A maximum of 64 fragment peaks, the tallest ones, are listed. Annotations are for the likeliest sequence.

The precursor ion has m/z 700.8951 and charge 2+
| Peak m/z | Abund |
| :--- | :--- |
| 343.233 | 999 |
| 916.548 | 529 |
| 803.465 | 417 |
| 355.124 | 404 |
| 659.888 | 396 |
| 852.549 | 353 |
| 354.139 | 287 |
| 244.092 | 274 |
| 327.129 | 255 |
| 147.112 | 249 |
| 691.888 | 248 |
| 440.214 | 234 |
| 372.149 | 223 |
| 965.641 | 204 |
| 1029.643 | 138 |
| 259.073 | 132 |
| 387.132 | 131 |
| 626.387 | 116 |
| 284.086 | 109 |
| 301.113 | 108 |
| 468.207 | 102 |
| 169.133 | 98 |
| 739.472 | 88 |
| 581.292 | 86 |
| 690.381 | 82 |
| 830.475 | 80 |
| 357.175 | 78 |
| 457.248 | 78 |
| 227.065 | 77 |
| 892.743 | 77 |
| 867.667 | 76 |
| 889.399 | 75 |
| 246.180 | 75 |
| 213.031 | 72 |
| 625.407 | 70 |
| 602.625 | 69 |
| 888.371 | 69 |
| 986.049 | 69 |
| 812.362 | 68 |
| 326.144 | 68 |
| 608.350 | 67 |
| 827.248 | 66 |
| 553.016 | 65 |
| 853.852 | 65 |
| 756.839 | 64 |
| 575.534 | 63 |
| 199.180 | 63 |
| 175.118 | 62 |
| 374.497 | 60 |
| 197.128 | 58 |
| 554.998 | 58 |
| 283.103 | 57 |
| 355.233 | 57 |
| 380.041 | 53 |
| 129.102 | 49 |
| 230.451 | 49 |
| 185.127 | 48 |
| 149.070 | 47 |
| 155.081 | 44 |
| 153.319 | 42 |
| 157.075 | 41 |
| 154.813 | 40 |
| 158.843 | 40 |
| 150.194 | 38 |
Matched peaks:
mz,ion
147.112,y1 +K
246.180,y2 +V
343.233,y3 +P
690.381,y6 +M(ox)TV
803.465,y7 +L
916.548,y8 +L
1029.643,y9 +I
244.092,b2 +QD
301.113,b3 +G
372.149,b4 +A
129.102,y1-H2O
626.387,y6-CH4SO
739.472,y7-CH4SO
852.549,y8-CH4SO
965.641,y9-CH4SO
227.065,b2-NH3
283.103,b3-H2O
284.086,b3-NH3
354.139,b4-H2O
355.124,b4-NH3
468.207,b5-NH3
581.292,b6-NH3
691.888,precursor-H2O++
169.133,int. VP-CO
185.127,int. AI
197.128,int. VP
355.233,int. GAIL
357.175,int. DGAI
Possible sequences:
* QDGAILLM(ox)TVPVK 99%
Modifications: oxidation on M8
Precursor error: +0.8 ppm
Share of listed intensity explained: 65%
Backbone bonds with an ion: 9 of 12
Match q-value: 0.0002
From protein: Uncharacterized protein (THSYN_15405, A0A2K8U9B9)
Protein positions: 1092-1104
Protein's organism: Candidatus Thiodictyon
Neutral mass: 1399.776 Da
Order not shown by the fragments: Q1-D2, M8-V10

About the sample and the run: Organism(s): Candidatus Thiodictyon syntrophicum str. Cad16. Recorded for this sample: strain: Cad16T; genome: GCA_002813775.1; material: cells from in situ dialysis bag culture; medium: autotrophic Pfennig's medium II; setting: Lake Cadagno chemocline, in situ. Cleavage enzyme: trypsin. Fragmentation by HCD; spectra measured on Q Exactive.